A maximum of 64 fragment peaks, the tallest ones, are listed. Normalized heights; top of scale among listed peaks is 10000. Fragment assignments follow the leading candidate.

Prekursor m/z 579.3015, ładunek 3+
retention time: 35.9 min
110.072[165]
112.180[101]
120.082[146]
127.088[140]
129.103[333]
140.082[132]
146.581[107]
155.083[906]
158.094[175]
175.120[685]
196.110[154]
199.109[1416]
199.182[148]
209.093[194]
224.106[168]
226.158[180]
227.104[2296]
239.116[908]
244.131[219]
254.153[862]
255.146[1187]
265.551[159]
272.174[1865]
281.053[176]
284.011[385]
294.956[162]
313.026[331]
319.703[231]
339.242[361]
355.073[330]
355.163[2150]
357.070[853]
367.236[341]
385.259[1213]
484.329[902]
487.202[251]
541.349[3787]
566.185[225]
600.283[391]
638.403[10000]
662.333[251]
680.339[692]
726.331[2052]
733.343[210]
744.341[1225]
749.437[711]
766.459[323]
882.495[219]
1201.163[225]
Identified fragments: y1+ +R at 175.120, y2+ +P at 272.174, y3+ +I at 385.259, y4+ +V at 484.329, y5+ +G at 541.349, y6+ +P at 638.403, y6++ at 319.703, y7+ +Q at 766.459, b2+ +TH at 239.116, b4+ +TM(+15.99) at 487.202, b5+ +L at 600.283, b7+ +GS at 744.341, y1-NH3+ at 158.094, y2-NH3+ at 255.146, y7-NH3+ at 749.437, b7-CH4SO+ at 680.339, b7-H2O+ at 726.331, int. PG-CO at 127.088, int. PG at 155.083, int. PE-CO at 199.109, int. PE-H2O at 209.093, int. PE at 227.104, int. PGV at 254.153, int. PEQ at 355.163, int. PGVI at 367.236, immonium H at 110.072
Best hit: THTM(+15.99)LGSPEQPGVIPR (confidence 0.99)
Mods: oxidation on M4 | Formula: C74H122N22O24S | Theoretical neutral mass: 1734.8723 Da | Precursor error: +6.0 ppm | Share of listed intensity explained: 86% | Source protein: Kinesin-like protein KIF22 (KIF22, Q14807) | Organism: Homo sapiens | Precursor neutral mass: 1734.883 Da

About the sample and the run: Species: Homo sapiens. Proteolysis: trypsin. Method used for fragmentation: HCD.